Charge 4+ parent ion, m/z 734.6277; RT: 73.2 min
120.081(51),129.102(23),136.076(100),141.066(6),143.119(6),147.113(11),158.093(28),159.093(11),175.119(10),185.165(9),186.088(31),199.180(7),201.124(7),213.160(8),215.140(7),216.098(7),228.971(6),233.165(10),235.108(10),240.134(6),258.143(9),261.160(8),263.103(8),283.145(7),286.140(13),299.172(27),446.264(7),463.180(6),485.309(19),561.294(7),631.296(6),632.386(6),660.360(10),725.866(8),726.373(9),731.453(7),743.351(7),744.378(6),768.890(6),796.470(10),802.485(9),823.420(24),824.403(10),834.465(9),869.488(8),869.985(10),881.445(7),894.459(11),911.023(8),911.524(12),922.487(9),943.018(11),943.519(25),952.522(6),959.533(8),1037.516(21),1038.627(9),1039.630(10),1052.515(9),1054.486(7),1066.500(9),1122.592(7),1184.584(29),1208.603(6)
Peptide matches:
1) RQGIILDYYITNVGDDLELIMSHTR (highly likely)
Calculated mass: 2934.4909 Da
Precursor error: -3.1 ppm
Matched intensity: 31%
Bonds covered: 7 of 24
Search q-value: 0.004
Residues the ladder does not order: R1-I5, L6-D7, I10-L19, M21-T24
Assignments: 136.076 (Imm-Y) | 1184.584 (y20^2+) | 158.093 (y1-17) | 299.172 (int QGI) | 660.360 (b11-17^2+) | 796.470 (b7) | 175.119 (y1) | 726.373 (y6-18) | 959.533 (b8) | 1122.592 (b9) | 631.296 (y5) | 744.378 (y6)

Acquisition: Cleaved with trypsin. Fragmentation was carried out by HCD, with Orbitrap Exploris 480 as the instrument.